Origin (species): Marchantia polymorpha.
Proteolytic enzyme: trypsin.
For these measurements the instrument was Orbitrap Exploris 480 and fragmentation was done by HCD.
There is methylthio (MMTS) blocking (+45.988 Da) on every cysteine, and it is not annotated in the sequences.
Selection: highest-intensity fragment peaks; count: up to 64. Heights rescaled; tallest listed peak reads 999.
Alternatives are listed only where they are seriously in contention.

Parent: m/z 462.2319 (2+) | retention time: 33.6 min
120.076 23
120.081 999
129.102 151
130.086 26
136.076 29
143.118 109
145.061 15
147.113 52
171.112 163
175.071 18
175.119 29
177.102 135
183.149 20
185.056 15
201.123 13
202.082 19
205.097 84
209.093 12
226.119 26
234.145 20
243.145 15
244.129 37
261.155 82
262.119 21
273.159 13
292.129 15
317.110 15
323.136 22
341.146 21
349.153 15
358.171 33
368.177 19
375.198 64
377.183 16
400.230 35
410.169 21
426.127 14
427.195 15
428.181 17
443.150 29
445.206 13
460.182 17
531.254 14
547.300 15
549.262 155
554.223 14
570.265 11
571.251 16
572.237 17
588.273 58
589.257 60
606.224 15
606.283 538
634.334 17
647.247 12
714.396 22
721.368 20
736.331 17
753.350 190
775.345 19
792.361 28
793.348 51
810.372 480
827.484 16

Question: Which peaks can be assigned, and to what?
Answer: y1 +K (147.113), y2 +N (261.155), y6 (606.283), y7 +F (753.350), y7^2+ (377.183), y8 +G (810.372), b2 +LG (171.112), b4 +FG (375.198), b6 +SS (549.262), y1-H2O (129.102), y1-NH3 (130.086), y2-H2O (243.145), y2-NH3 (244.129), y3-NH3 (358.171), y4-NH3 (445.206), y6-H2O (588.273), y6-NH3 (589.257), y7-NH3 (736.331), y7-H2O^2+ (368.177), y8-H2O (792.361), y8-NH3 (793.348), b6-H2O (531.254), a2 (143.118), int GS (145.061), int SS (175.071), int GF-CO (177.102), int SN (202.082), int GF (205.097), int GFG (262.119), int FGS (292.129), imm. F (120.081)

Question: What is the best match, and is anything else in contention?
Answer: LGFGSSNNK
Conf.: near certain

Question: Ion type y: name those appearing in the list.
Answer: y1, y2, y6, y7 and y8.

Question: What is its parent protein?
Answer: peptide-methionine (S)-S-oxide reductase (AXG93_1913s1250, A0A176WK50), residues 73 to 81.

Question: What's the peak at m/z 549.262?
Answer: What appears at m/z 549.262 is b6, namely the first 6 residues (LGFGSS), charge 1+.

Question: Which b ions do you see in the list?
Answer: b2, b4 and b6.